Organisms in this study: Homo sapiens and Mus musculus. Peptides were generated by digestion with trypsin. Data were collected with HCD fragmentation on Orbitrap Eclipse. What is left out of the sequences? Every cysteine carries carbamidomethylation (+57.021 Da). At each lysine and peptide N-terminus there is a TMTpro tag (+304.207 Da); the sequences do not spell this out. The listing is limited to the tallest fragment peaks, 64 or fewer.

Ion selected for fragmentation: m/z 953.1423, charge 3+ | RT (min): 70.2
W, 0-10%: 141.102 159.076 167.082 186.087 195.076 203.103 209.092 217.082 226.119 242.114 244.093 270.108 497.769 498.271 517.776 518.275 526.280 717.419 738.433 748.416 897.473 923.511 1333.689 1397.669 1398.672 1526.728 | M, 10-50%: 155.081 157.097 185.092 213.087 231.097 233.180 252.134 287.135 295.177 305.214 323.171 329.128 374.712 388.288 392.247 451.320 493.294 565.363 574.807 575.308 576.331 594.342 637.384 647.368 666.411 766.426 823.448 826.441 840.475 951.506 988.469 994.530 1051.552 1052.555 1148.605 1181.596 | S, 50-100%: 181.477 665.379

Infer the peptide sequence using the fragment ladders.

The precursor ion at m/z 953.1423 carries charge 3+, so its neutral mass is 2856.405 Da.

Take water plus a proton (19.018) as the start and read the y series from the C-terminus:
y1 451.320: +432.302 = K(+304.21)
y2 565.363: +114.043 = N
y3 666.411: +101.048 = T
y4 826.441: +160.030 = C(+57.02)
y5 897.473: +71.032 = A
y6 994.530: +97.057 = P
y7 1051.552: +57.022 = G
y8 1148.605: +97.053 = P
End of the y ladder to MH+: 1708.81 = an unresolved gap

For the b series, read from the N-terminus and start from a proton (1.007):
b1 392.247: +391.240 = S with the terminal +304.21
b2 493.294: +101.047 = T
b3 594.342: +101.048 = T
b4 665.379: +71.037 = A
b5 766.426: +101.047 = T
b6 823.448: +57.022 = G
b7 951.506: +128.058 = Q
b8 1052.555: +101.049 = T
b9 1181.596: +129.041 = E
b11 1397.669: +216.073 = a gap (could be D + T, or E + S, in either order)

Across the two ladders, b 1397.669 to the complement of y 1148.605: 312.15 = an unresolved gap

Result: STTATGQTE<gap 216.073><gap 312.15>PGPACTNK, incomplete where a mass is shown.

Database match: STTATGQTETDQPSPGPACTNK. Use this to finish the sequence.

Gap 216.073 -> TD (216.075)
Gap 312.15 -> QPS (312.143)
The whole peptide comes to 2856.406 Da, against 2856.405 measured.

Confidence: very high, 99%
Annotation:
451.320 → y1
565.363 → y2
666.411 → y3
826.441 → y4
897.473 → y5
994.530 → y6
497.769 → y6++
1051.552 → y7
526.280 → y7++
1148.605 → y8
574.807 → y8++
392.247 → b1
493.294 → b2
594.342 → b3
665.379 → b4
766.426 → b5
823.448 → b6
951.506 → b7
1052.555 → b8
1181.596 → b9
1397.669 → b11
576.331 → b3-H2O
647.368 → b4-H2O
748.416 → b5-H2O
637.384 → a4
738.433 → a5
923.511 → a7
155.081 → int PG
157.097 → int PS-CO
159.076 → int TG
167.082 → int PS-H2O
185.092 → int PS
186.087 → int GQ
203.103 → int TT
213.087 → int TE-H2O
217.082 → int TD
226.119 → int QP
231.097 → int TE
242.114 → int SPG
244.093 → int DQ
252.134 → int PGP
287.135 → int TGQ
323.171 → int PGPA
329.128 → int PAC
305.214 → cleaved tag
498.271 → y6++ M+1
575.308 → y8++ M+1
1398.672 → b11 M+1